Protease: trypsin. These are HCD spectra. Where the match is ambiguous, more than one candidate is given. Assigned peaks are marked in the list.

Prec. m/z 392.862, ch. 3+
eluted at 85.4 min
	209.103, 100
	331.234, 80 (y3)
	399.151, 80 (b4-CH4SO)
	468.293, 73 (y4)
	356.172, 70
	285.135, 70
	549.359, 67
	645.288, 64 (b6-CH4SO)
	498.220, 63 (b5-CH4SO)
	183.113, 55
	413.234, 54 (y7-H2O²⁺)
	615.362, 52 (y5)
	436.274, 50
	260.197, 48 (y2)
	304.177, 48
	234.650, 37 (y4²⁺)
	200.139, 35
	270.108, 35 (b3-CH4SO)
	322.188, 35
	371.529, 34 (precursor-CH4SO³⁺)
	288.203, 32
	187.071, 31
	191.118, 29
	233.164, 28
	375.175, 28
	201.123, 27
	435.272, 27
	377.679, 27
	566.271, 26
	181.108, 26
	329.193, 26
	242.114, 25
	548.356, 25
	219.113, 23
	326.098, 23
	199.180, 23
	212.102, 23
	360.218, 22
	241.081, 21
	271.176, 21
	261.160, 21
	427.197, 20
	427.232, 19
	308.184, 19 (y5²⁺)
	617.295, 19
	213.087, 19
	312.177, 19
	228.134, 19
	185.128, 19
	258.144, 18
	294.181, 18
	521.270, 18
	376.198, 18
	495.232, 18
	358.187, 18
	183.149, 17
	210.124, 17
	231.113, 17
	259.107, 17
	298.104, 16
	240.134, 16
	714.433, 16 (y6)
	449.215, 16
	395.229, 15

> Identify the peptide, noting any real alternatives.
M(+15.99)GEEVFHALK
Probability: 99%

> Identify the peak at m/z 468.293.
The ion at m/z 468.293 is y4, corresponding to the last 4 residues (HALK), charge 1+.

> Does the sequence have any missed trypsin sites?
No missed sites.

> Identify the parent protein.
Enolase 1 (eno1, Q8KB35), residues 180 to 189.